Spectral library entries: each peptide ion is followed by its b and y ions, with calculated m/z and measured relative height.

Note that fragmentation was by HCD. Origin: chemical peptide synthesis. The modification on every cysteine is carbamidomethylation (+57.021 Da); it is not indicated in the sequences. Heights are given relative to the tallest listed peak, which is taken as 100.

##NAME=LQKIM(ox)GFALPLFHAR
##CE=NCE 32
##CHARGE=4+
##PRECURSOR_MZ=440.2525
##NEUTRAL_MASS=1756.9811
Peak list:
	175.119 ... 12 = y1
	192.111 ... 8 = y3(2+)
	242.150 ... 7 = b2
	246.156 ... 11 = y2
	265.645 ... 9 = y4(2+)
	322.187 ... 4 = y5(2+)
	370.245 ... 2 = b3
	370.714 ... 74 = y6(2+)
	383.215 ... 36 = y3
	417.731 ... 1 = b7(2+)
	427.256 ... 5 = y7(2+)
	453.249 ... 4 = b8(2+)
	483.329 ... 2 = b4
	506.287 ... 3 = y13(3+)
	509.791 ... 3 = b9(2+)
	530.283 ... 76 = y4
	564.819 ... 1 = y10(2+)
	630.364 ... 1 = b5
	638.337 ... 1 = y11(2+)
	643.367 ... 28 = y5
	740.420 ... 100 = y6
	853.504 ... 4 = y7
	905.491 ... 8 = b8
	924.541 ... 4 = y8
	1018.575 ... 2 = b9
END

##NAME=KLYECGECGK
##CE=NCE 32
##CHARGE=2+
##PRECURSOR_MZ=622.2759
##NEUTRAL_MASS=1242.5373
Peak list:
	147.113 ... 9 = y1
	204.134 ... 15 = y2
	242.186 ... 15 = b2
	364.165 ... 24 = y3
	405.250 ... 7 = b3
	493.208 ... 3 = y4
	501.686 ... 2 = y8(2+)
	534.292 ... 3 = b4
	550.229 ... 14 = y5
	710.260 ... 38 = y6
	751.344 ... 3 = b6
	839.302 ... 31 = y7
	880.387 ... 8 = b7
	1002.366 ... 100 = y8
	1040.418 ... 5 = b8
	1097.439 ... 5 = b9
	1115.450 ... 51 = y9
END

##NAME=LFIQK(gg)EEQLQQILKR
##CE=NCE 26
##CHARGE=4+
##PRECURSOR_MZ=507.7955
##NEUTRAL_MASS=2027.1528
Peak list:
	175.119 ... 2 = y1
	261.160 ... 30 = b2
	303.214 ... 1 = y2
	329.224 ... 1 = y5(2+)
	372.724 ... 1 = b5(2+)
	374.244 ... 3 = b3
	393.253 ... 4 = y6(2+)
	416.298 ... 3 = y3
	437.245 ... 1 = b6(2+)
	449.795 ... 10 = y7(2+)
	501.766 ... 2 = b7(2+)
	502.302 ... 3 = b4
	509.626 ... 11 = y11(3+)
	513.825 ... 13 = y8(2+)
	529.382 ... 3 = y4
	552.313 ... 17 = y12(3+)
	578.346 ... 21 = y9(2+)
	590.007 ... 100 = y13(3+)
	639.030 ... 36 = y14(3+)
	642.867 ... 12 = y10(2+)
	657.441 ... 4 = y5
	763.936 ... 14 = y11(2+)
	785.499 ... 2 = y6
	827.965 ... 7 = y12(2+)
END

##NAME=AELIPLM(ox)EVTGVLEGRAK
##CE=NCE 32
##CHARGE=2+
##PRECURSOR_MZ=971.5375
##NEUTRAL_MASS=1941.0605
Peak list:
	147.113 ... 2 = y1
	201.087 ... 48 = b2
	314.171 ... 100 = b3
	427.255 ... 7 = b4
	431.272 ... 12 = y4
	524.308 ... 1 = b5
	560.315 ... 6 = y5
	653.345 ... 7 = y12(2+)
	673.399 ... 10 = y6
	709.887 ... 2 = y13(2+)
	758.414 ... 63 = y14(2+)
	772.468 ... 2 = y7
	814.956 ... 6 = y15(2+)
	829.489 ... 13 = y8
	871.498 ... 2 = y16(2+)
	930.537 ... 23 = y9
	1029.605 ... 10 = y10
	1158.648 ... 11 = y11
	1305.683 ... 6 = y12
	1418.767 ... 2 = y13
	1515.820 ... 47 = y14
END